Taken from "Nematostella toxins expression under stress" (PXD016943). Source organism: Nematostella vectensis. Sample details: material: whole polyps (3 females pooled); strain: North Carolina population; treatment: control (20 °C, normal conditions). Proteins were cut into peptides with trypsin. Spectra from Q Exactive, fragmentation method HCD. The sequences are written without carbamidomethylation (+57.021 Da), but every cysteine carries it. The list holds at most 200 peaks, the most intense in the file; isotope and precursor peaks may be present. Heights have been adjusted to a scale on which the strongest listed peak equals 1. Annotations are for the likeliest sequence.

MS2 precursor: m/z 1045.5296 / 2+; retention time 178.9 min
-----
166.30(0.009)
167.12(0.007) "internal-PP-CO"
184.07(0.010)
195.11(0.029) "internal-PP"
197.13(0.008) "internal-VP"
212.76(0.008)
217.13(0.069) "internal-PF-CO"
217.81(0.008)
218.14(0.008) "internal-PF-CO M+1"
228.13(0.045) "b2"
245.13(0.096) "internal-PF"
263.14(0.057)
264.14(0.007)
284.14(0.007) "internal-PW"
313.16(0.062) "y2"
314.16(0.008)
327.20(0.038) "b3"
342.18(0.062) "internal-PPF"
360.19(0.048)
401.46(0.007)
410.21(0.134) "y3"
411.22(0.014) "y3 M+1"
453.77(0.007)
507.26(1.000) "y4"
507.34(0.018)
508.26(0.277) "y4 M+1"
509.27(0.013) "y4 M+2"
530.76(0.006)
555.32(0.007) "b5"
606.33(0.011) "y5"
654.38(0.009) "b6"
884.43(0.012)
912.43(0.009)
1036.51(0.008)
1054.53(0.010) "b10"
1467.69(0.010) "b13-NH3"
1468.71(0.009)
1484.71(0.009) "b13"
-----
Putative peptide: INVIDVNDNGPWFVPPFF (highly likely)
Calculated monoisotopic mass: 2089.0309 Da; Precursor error: +6.6 ppm; Share of listed intensity explained: 89%; Bond coverage: 9 of 17; Observed mass: 2089.045 Da